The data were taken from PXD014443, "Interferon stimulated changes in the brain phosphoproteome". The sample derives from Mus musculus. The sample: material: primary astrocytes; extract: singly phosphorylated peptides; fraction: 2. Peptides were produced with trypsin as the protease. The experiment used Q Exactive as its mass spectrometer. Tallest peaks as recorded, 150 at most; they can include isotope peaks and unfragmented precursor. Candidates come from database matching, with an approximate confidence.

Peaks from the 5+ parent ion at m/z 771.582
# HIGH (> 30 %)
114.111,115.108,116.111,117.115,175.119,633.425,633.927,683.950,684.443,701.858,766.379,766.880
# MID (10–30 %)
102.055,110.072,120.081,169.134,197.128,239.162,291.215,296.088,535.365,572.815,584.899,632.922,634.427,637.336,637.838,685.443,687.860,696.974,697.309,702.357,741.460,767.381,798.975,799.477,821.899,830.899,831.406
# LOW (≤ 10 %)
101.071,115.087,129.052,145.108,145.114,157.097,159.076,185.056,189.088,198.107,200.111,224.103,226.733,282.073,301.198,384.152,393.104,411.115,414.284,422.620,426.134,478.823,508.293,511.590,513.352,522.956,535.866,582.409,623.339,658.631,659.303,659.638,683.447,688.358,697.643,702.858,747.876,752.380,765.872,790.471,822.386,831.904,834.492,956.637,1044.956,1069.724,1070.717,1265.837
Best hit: [iTRAQ4plex]-RPSK[iTRAQ4plex]EEEEEEEES[Phospho]DDADDTPVLK[iTRAQ4plex]PVSLLR
Confidence: 99%
PTMs: an iTRAQ 4-plex tag on the N-terminus, an iTRAQ 4-plex tag on K4, phosphorylation on S13 and an iTRAQ 4-plex tag on K23; Elemental formula: C151[13C]9H262N40[15N]3O64P; Share of listed intensity explained: 75%; Bond coverage: 16 of 28; Protein: Histone acetyltransferase KAT6A (Kat6a, Q8BZ21); Protein positions: 1103-1131; Protein's organism: Mus musculus; Order taken from the database: R1-E6, E12-D15, P24-L28
Labelled peaks: imm(E) (102.06), reporter ion (114.11), reporter ion (115.11), reporter ion (116.11), reporter ion (117.12), intact tag (145.11), internal PV-CO (169.13), y1 (175.12), internal PV (197.13), y10 3+ (422.62), y7 2+ (478.82), b6 2+ (508.29), y8 2+ (535.37), y8 2+ isotope (535.87), b7 2+ (572.82), internal PVLK[iTRAQ4plex] (582.41), y9 2+ (584.90), y10 2+ (633.43), y10 2+ isotope (633.93), y10 2+ 2nd isotope (634.43), b8 2+ (637.34), b8 2+ isotope (637.84), y11 2+ (683.95), y6 (684.44), y6 isotope (685.44), b9 2+ (701.86), b9 2+ isotope (702.36), b9 2+ 2nd isotope (702.86), y12 2+ (741.46), b10 2+ (766.38), b10 2+ isotope (766.88), b10 2+ 2nd isotope (767.38), y13 2+ (798.98), y13 2+ isotope (799.48), b11-H2O 2+ (821.90), b11-NH3 2+ (822.39), b11 2+ (830.90), b11 2+ isotope (831.41), b11 2+ 2nd isotope (831.90), y14 2+ (834.49), y7 (956.64), b15-H3PO4 2+ (1044.96), y8 (1069.72), y8 isotope (1070.72), y10 (1265.84)